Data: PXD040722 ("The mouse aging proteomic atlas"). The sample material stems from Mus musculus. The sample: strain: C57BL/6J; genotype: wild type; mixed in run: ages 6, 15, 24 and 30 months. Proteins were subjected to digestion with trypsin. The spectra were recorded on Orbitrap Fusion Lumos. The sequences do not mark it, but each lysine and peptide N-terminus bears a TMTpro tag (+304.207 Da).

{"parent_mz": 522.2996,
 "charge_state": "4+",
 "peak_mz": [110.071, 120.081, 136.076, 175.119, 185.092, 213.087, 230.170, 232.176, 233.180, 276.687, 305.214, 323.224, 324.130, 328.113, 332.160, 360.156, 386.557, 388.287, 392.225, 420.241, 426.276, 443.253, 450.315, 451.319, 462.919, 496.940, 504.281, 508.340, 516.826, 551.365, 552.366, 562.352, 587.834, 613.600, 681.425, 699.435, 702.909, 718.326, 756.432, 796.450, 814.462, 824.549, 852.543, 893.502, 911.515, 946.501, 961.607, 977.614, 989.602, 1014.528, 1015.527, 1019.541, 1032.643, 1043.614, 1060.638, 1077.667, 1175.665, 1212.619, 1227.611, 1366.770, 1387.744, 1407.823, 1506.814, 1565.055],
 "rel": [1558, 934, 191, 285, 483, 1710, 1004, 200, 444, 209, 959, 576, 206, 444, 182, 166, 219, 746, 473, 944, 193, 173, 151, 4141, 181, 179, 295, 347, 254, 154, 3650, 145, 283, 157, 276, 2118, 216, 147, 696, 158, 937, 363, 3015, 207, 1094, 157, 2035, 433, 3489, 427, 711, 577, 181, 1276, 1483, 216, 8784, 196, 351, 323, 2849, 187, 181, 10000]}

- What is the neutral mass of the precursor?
  The value is 2085.169 Da, the product of (m/z − 1.00728) and 4.

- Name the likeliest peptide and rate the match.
  DKHADPDFTK [near certain, 99%]

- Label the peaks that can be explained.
  y1 +K (451.319), y2 +T (552.366), y2 2+ (276.687), y3 +F (699.435), y4 +D (814.462), y5 +P (911.515), b1 +D (420.241), b2 +K (852.543), b3 +H (989.602), b4 +A (1060.638), b5 +D (1175.665), b7 +PD (1387.744), y3-H2O (681.425), y4-H2O (796.450), y5-H2O (893.502), b4-NH3 (1043.614), a2 (824.549), a3 (961.607), a4 (1032.643), DP-CO internal (185.092), DP internal (213.087), HAD internal (324.130), DPD internal (328.113), PDF internal (360.156), KHAD internal (756.432), immonium H (110.071), immonium F (120.081), cleaved tag (305.214)

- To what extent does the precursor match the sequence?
  +0.8 ppm, based on a calculated m/z of 522.2992.